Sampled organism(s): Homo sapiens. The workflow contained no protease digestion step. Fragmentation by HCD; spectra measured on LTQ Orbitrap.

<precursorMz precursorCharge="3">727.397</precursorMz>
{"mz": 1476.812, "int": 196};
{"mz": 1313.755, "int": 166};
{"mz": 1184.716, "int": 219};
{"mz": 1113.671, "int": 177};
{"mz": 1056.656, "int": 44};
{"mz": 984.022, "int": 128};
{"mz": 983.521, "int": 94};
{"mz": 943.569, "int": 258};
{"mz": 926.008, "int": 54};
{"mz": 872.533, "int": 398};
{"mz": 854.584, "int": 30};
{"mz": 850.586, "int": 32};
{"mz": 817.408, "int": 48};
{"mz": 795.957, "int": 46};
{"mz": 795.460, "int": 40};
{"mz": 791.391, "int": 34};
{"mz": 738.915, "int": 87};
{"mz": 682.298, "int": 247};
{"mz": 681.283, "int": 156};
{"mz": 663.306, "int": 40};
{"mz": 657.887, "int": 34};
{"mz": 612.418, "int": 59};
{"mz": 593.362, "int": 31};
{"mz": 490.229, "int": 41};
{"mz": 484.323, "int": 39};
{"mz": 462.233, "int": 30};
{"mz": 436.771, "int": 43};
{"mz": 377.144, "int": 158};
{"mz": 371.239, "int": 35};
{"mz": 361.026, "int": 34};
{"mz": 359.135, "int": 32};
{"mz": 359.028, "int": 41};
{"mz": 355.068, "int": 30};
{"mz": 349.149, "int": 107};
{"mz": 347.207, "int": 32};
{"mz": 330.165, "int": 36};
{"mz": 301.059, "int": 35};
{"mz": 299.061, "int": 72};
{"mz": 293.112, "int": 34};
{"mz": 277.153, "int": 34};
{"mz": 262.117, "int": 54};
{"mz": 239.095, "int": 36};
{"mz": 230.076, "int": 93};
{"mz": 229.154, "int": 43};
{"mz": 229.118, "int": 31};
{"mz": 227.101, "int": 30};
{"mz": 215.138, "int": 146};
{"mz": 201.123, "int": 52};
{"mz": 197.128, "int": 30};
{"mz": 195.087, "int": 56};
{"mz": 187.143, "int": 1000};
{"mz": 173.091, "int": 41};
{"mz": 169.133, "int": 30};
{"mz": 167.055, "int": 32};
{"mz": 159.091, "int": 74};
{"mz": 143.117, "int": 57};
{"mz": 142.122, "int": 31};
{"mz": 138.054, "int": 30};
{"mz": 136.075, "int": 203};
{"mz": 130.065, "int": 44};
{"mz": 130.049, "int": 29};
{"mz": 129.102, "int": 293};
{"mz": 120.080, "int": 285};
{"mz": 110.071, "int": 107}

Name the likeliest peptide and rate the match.
TLDGGFIYEAGLAPYKLRPV (confidence 99%)

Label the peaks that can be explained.
371.239 y3; 484.323 y4; 612.418 y5; 872.533 y7; 436.771 y7²⁺; 943.569 y8; 1056.656 y9; 1113.671 y10; 1184.716 y11; 1313.755 y12; 1476.812 y13; 738.915 y13²⁺; 795.460 y14²⁺; 926.008 y17²⁺; 215.138 b2; 330.165 b3; 983.521 b18²⁺; 197.128 b2-H2O; 187.143 a2; 201.123 internal LD-CO; 229.118 internal LD; 230.076 internal DGG; 262.117 internal GGF; 277.153 internal IY; 293.112 internal YE; 377.144 internal DGGF; 120.080 immonium F; 136.075 immonium Y; 795.957 y14²⁺ isotope; 984.022 b18²⁺ isotope

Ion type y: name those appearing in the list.
y3, y4, y5, y7, y8, y9, y10, y11, y12, y13, y14 and y17.

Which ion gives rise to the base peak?
What appears at m/z 187.143 is a2, namely the first 2 residues (TL), charge 1+, minus CO.

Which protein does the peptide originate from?
Lactotransferrin (LTF, P02788), residues 77 to 96.

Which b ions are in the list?
b2, b3 and b18.